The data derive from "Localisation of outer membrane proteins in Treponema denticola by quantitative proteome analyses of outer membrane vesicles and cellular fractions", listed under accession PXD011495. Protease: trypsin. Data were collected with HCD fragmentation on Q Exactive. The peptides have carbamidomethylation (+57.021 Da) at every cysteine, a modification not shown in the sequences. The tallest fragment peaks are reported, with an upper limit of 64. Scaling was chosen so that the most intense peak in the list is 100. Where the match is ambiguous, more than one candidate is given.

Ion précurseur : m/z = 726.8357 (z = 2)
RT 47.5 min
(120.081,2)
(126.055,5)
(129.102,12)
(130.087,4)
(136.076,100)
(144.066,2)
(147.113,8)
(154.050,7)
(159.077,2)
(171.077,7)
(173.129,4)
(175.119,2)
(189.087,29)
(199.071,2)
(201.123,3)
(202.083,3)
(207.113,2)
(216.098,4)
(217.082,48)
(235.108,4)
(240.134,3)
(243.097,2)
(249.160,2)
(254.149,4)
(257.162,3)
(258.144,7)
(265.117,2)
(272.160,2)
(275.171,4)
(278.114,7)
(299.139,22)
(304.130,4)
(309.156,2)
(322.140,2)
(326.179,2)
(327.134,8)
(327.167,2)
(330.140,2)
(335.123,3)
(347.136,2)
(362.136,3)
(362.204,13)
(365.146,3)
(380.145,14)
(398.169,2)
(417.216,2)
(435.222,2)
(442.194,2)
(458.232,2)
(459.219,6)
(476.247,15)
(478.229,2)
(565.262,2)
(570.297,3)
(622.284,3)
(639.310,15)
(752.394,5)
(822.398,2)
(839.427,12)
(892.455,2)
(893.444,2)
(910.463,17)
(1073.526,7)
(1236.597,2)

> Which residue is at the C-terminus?
It is lysine (K).

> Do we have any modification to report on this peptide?
No, none to report.

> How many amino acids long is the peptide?
It contains 12 residues.

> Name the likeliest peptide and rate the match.
#1 SEYYASLYNSQK (prob. 99%)

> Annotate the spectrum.
129.102,y1-H2O
130.087,y1-NH3
136.076,immonium Y
147.113,y1
159.077,int. AS
173.129,int. SL-CO
189.087,a2
199.071,b2-H2O
201.123,int. SL
202.083,int. NS
207.113,int. YA-CO
216.098,int. SQ
217.082,b2
235.108,int. YA
254.149,int. ASL-H2O
257.162,y2-H2O
258.144,y2-NH3
272.160,int. ASL
275.171,y2
278.114,int. YN
299.139,int. YY-CO
304.130,int. YAS-H2O
322.140,int. YAS
327.134,int. YY
330.140,int. NSQ
347.136,int. YNS-H2O
362.136,b3-H2O
362.204,y3
365.146,int. YNS
380.145,b3
398.169,int. YYA
435.222,int. YASL
458.232,y4-H2O
459.219,y4-NH3
476.247,y4
478.229,int. SLYN
622.284,y5-NH3
639.310,y5
752.394,y6
822.398,y7-NH3
839.427,y7
892.455,y8-H2O
893.444,y8-NH3
910.463,y8
1073.526,y9
1236.597,y10

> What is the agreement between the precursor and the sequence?
theoretical_mz=726.8357; error=0.0 ppm.

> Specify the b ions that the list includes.
b2 and b3.